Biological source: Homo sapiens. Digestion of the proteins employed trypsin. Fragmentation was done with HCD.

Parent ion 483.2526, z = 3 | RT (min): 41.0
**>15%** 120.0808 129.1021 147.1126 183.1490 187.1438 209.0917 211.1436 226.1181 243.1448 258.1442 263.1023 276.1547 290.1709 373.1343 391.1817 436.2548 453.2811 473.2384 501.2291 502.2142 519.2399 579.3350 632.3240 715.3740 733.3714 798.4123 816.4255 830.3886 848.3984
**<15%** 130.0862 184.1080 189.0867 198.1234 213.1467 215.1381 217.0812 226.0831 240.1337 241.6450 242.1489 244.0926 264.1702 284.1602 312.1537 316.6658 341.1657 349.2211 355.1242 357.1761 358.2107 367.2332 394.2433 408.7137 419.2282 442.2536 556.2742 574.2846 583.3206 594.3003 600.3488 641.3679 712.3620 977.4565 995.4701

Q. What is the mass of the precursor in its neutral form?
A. Multiplying (m/z − 1.00728) by 3 gives a neutral mass of 1446.736 Da.

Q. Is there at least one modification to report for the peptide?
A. None to report.

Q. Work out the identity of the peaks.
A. 120.08 -> imm F; 129.10 -> y1-H2O; 130.09 -> y1-NH3; 147.11 -> y1; 183.15 -> internal PL-CO; 187.14 -> internal TI-CO; 189.09 -> internal DT-CO; 211.14 -> internal PL; 215.14 -> internal TI; 217.08 -> internal DT; 226.12 -> b2-NH3; 242.15 -> internal IQ; 243.14 -> b2; 244.09 -> internal QD; 258.14 -> y2-H2O; 263.10 -> internal FD; 276.15 -> y2; 316.67 -> y5++; 355.12 -> internal QDE-H2O; 357.18 -> internal IQD; 358.21 -> internal PLF; 373.13 -> internal QDE; 391.18 -> y3; 408.71 -> b7++; 436.25 -> b4-NH3; 453.28 -> b4; 473.24 -> internal PLFD; 501.23 -> y4-H2O; 502.21 -> y4-NH3; 519.24 -> y4; 574.28 -> internal PLFDT; 583.32 -> b5-NH3; 594.30 -> y10-H2O++; 600.35 -> b5; 632.32 -> y5; 715.37 -> b6; 733.37 -> y6; 798.41 -> b7-H2O; 816.43 -> b7; 830.39 -> y7-H2O; 848.40 -> y7; 977.46 -> y8-H2O; 995.47 -> y8

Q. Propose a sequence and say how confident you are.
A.
- NKPLFDTIQDEK	firm